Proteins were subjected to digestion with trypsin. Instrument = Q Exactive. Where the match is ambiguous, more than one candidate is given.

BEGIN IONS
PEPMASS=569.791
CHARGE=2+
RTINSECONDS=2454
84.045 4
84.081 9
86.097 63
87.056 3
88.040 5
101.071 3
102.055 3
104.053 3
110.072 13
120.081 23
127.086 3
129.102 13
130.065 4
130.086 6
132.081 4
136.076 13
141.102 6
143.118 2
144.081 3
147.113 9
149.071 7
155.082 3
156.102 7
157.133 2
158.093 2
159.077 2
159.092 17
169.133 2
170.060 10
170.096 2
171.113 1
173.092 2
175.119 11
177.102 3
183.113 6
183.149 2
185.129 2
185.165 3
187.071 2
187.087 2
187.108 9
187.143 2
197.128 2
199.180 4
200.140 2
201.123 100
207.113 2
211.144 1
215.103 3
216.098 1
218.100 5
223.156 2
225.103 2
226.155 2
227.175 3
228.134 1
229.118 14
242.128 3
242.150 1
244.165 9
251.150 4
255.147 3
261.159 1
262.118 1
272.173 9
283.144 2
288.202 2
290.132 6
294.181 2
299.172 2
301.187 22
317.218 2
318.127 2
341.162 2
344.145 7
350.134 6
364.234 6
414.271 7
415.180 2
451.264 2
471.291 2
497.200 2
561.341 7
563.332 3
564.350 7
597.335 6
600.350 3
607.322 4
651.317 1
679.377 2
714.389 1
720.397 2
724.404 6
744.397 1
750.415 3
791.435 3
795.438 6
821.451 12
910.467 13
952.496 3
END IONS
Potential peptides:
1. DIDAYFLGPK: 0.50
2. DLDAYFLGPK: 0.50
Leucine and isoleucine cannot be told apart here.
Observed mass: 1137.567 Da
Assigned peaks, assuming the first: y1 +K at 147.113, y2 +P at 244.165, y3 +G at 301.187, y4 +L at 414.271, y5 +F at 561.341, y6 +Y at 724.404, y7 +A at 795.438, y8 +D at 910.467, b2 +DI at 229.118, b3 +D at 344.145, b4 +A at 415.180, y1-H2O at 129.102, y1-NH3 at 130.086, y2-H2O at 226.155, a1 at 88.040, a2 at 201.123, int(GP-CO) at 127.086, int(LG-CO) at 143.118, int(GP) at 155.082, int(DA-CO) at 159.077, int(LG) at 171.113, int(DA) at 187.071, int(FL) at 261.159, int(DAY) at 350.134, int(DAYF) at 497.200, immonium K-NH3 at 84.081, immonium L/I at 86.097, immonium F at 120.081, immonium Y at 136.076